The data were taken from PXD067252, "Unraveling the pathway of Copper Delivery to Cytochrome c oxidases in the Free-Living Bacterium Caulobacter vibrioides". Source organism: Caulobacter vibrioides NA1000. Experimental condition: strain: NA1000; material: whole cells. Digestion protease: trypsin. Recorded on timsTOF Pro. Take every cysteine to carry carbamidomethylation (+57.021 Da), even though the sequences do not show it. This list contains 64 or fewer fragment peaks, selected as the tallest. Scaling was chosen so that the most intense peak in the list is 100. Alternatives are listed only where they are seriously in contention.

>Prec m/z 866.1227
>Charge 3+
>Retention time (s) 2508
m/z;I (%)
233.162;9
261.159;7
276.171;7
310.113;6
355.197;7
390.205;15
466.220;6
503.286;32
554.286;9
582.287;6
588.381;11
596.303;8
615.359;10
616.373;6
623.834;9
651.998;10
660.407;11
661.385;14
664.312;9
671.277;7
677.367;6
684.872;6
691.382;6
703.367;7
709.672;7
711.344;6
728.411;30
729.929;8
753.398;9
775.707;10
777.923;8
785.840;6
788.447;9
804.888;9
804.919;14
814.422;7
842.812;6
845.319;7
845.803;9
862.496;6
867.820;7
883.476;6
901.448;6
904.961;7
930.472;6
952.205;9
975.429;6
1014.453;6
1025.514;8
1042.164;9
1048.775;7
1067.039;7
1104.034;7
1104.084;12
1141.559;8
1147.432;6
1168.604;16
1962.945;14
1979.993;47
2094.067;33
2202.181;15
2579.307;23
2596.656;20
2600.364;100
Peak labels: 788.447 [y7], 615.359 [y11(2+)], 728.411 [y13(2+) +PE], 814.422 [y15(2+) +GD], 2094.067 [y19], 1104.084 [y20(2+) +L], 1168.604 [y21(2+) +E], 261.159 [b2 +FL], 390.205 [b3 +E], 503.286 [b4 +L], 616.373 [b5 +L], 1141.559 [b10], 804.919 [b14(2+)], 904.961 [b16(2+) +EA], 1025.514 [b18(2+) +QL], 1962.945 [y18-H2O], 1067.039 [b19-H2O(2+)], 233.162 [a2], 310.113 [internal-HGD], 355.197 [internal-PEK]
Rank 1: FLELLSEHGDPEKIEAQLTAVEK
How sure: 90%
Monoisotopic mass: 2595.3432 Da
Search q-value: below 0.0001
From protein: HAD superfamily hydrolase (CCNA_02908, A0A0H3CAA1)
Observed mass: 2595.346 Da